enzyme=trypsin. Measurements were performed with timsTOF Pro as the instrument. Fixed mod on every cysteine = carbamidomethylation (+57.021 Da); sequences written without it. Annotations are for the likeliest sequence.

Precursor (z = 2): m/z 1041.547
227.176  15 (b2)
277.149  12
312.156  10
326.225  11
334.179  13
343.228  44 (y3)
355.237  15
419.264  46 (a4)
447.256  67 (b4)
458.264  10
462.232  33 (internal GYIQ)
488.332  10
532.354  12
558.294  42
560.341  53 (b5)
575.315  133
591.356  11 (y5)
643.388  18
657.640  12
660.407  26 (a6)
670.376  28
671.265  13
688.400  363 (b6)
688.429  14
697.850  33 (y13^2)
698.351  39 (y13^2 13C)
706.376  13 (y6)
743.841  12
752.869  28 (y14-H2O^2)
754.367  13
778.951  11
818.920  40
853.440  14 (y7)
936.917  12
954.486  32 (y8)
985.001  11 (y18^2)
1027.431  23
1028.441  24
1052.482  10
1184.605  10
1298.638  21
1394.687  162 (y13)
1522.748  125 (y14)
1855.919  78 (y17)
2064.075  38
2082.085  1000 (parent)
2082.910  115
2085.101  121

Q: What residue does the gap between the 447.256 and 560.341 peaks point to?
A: Between the peaks lies a gap of 113.085, matching leucine or isoleucine (L/I), for which the residue mass is 113.084.

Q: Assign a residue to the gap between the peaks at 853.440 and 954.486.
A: They sit 101.046 apart, and that matches threonine (T) (residue mass 101.048).

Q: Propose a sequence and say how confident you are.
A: IIGYIQPGGTQTFDFTPVK (secure, 99%)

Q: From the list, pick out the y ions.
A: y3, y5, y6, y7, y8, y13, y14, y17 and y18.

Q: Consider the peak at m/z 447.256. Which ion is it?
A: At m/z 447.256: b4, corresponding to the first 4 residues (IIGY), charge 1+.

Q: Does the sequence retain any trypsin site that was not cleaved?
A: Zero missed sites.